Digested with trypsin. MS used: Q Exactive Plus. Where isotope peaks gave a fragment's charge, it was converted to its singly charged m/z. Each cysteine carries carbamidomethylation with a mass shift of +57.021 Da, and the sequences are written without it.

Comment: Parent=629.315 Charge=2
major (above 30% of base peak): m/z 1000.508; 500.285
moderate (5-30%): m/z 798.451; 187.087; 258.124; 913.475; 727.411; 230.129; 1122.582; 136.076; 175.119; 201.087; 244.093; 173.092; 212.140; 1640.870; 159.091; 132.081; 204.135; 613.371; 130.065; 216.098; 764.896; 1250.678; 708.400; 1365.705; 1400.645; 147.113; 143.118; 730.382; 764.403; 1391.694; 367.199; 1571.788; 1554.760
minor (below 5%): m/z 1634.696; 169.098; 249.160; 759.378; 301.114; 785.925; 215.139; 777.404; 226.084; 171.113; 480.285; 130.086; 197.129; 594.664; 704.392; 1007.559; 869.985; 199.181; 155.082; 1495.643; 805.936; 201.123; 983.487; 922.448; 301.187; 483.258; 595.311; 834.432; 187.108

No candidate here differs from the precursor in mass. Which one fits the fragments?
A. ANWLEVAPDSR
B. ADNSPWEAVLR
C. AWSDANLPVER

C; AWSDANLPVER. The matched b and y ions number 1 for A, 2 for B and 8 for C.

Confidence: confident
Ions assigned: [(159.091, "immonium W"), (175.119, "y1"), (197.129, "int(PV)"), (230.129, "a2"), (258.124, "b2"), (301.114, "int(DAN)"), (483.258, "y4-NH3"), (500.285, "y4"), (613.371, "y5"), (727.411, "y6"), (798.451, "y7"), (913.475, "y8"), (983.487, "y9-NH3"), (1000.508, "y9")]